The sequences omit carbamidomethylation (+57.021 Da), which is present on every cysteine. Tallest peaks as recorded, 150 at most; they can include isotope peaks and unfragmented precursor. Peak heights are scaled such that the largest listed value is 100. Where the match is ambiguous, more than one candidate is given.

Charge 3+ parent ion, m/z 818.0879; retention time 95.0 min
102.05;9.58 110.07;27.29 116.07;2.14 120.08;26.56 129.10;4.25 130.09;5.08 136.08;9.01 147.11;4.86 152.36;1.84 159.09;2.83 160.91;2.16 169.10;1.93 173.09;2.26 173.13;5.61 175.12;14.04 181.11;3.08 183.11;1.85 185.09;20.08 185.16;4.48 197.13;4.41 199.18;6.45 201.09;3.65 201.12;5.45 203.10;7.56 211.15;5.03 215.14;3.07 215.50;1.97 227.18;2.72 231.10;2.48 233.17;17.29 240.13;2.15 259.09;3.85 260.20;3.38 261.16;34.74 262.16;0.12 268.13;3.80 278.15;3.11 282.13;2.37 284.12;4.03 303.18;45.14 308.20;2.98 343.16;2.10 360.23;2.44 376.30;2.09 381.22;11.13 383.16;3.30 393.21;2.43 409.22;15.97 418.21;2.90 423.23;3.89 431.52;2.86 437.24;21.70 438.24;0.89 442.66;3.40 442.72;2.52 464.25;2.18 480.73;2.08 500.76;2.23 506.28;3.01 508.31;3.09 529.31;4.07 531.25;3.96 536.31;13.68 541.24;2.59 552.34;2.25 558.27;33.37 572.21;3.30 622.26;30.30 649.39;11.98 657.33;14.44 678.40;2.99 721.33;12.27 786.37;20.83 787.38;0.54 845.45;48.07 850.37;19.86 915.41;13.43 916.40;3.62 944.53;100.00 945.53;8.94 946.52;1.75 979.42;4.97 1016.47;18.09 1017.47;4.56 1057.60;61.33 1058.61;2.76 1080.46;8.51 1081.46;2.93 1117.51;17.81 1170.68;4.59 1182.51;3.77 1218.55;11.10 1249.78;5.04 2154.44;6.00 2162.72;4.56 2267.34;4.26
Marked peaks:
* 175.12 = y1
* 303.18 = y3
* 418.21 = y4
* 622.26 = y6
* 721.33 = y7
* 850.37 = y8
* 979.42 = y9
* 1080.46 = y10
* 201.12 = b2
* 409.22 = b4
* 506.28 = b5
* 845.45 = b8
* 423.23 = b8(2+)
* 944.53 = b9
* 1057.60 = b10
* 529.31 = b10(2+)
* 1170.68 = b11
* 558.27 = y6-64
* 657.33 = y7-64
* 786.37 = y8-64
* 1016.47 = y10-64
* 1117.51 = y11-64
* 183.11 = b2-18
* 173.13 = a2
* 381.22 = a4
* 185.09 = internal-TT-18
* 197.13 = internal-IT-18
* 199.18 = internal-LI-28
* 203.10 = internal-TT
* 211.15 = internal-PL
* 215.14 = internal-IT
* 227.18 = internal-LI
* 231.10 = internal-TE
* 259.09 = internal-EE
* 308.20 = internal-PPL
* 437.24 = internal-PPLE
* 536.31 = internal-PPLEV
* 552.34 = internal-PLEVL
* 649.39 = internal-PPLEVL
* 102.05 = immonium E
* 110.07 = immonium H
* 438.24 = internal-PPLE iso1
* 787.38 = y8-64 iso1
* 945.53 = b9 iso1
* 1017.47 = y10-64 iso1
* 1058.61 = b10 iso1
* 1081.46 = y10 iso1
Call: SLAHPPLEVLITTTEEVGM[+15.9949]DGAR (99%)
Precursor error: +4.2 ppm
Explained intensity: 73%
Bond coverage: 15 of 22
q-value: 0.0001
From protein: Cytosol non-specific dipeptidase (HMPREF9195_00954, A0AA87TF44)
Neutral mass: 2451.242 Da
Residues the ladder does not order: S1-L2, A3-H4, P6-E8, G18-M19, G21-A22

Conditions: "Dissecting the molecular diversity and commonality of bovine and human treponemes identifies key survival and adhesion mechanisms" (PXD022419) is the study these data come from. Experimental condition: organism: Treponema sp. T19; material: cell pellet. Cleaved with trypsin. Mass spectrometer used: Q Exactive.